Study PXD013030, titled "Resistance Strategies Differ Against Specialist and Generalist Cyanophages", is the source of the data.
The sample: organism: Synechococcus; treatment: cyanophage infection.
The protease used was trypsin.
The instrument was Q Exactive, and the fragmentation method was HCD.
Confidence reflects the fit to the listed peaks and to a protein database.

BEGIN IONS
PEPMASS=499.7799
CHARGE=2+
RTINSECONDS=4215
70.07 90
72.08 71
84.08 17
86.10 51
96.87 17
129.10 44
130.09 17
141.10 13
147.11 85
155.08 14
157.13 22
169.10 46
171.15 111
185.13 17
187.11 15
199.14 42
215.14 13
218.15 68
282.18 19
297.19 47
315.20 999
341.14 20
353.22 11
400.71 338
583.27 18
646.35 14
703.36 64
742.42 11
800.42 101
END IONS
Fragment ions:
ion	m/z
y8 2+	400.71
a2	171.15
y8	800.42
Imm-P	70.07
y1	147.11
Imm-V	72.08
y2	218.15
y7	703.36
Imm-L/I	86.10
y1-H2O	129.10
b2	199.14
PGGE internal	341.14
PGGEIE internal	583.27
y1-NH3	130.09
Imm-K-NH3	84.08
y6	646.35
PG internal	155.08
b4	353.22
Likeliest peptide: VVPGGEIEAK
Match probability: 99%
Modified residues: none | Molecular formula: C44H75N11O15 | Precursor mass error: +0.8 ppm | Bond coverage: 5 of 9 | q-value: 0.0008